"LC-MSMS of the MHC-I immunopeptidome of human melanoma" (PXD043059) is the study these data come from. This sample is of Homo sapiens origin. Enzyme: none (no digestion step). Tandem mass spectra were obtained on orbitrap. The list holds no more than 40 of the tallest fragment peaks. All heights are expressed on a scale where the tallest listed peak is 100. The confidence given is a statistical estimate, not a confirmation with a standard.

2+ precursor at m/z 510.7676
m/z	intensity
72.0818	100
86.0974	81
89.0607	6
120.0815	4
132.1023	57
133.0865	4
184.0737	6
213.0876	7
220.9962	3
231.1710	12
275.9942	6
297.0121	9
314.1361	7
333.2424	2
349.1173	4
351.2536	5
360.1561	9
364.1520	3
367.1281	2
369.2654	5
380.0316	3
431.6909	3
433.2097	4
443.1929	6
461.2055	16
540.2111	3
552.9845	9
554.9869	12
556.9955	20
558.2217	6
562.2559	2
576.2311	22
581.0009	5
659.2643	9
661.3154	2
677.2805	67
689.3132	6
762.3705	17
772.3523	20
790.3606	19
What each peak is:
132.1023 y1 +L
231.1710 y2 +V
314.1361 b3 +TPD
461.2055 b4 +F
562.2559 b5 +T
677.2805 b6 +D
790.3606 b7 +I
443.1929 b4-H2O
659.2643 b6-H2O
772.3523 b7-H2O
433.2097 a4
762.3705 a7
213.0876 int PD
360.1561 int PDF
364.1520 int DFT
576.2311 int PDFTD
689.3132 int PDFTDI
72.0818 V immonium
86.0974 L/I immonium
120.0815 F immonium
Top candidate: TPDFTDIVL 0.99
PTMs: none
Monoisotopic mass: 1019.5175 Da
Share of listed intensity explained: 81%